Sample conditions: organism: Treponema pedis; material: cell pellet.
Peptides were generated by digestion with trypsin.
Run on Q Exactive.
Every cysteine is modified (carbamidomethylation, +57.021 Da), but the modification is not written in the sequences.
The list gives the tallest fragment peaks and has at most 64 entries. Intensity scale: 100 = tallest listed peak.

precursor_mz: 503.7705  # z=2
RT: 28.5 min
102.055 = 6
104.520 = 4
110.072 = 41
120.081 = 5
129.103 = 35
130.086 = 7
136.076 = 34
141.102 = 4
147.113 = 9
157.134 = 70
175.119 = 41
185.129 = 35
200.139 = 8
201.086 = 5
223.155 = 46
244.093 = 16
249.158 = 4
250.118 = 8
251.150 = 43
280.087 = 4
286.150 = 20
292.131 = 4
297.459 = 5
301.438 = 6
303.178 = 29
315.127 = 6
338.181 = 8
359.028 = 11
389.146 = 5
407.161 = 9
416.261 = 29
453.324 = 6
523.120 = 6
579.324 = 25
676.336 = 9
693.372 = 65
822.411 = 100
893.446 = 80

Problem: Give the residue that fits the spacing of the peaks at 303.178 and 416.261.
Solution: The two peaks differ by 113.083; this matches leucine or isoleucine (L/I), residue mass 113.084.

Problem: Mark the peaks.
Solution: {"175.119": "y1", "303.178": "y2", "416.261": "y3", "579.324": "y4", "693.372": "y5", "822.411": "y6", "893.446": "y7", "185.129": "b2", "286.150": "y2-NH3", "676.336": "y5-NH3", "157.134": "a2", "201.086": "internal AE", "244.093": "internal EN", "315.127": "internal AEN", "102.055": "immonium E", "136.076": "immonium Y"}

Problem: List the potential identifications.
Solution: LAENYIQR - 0.99

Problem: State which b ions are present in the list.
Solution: b2.

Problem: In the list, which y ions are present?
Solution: y1, y2, y3, y4, y5, y6 and y7.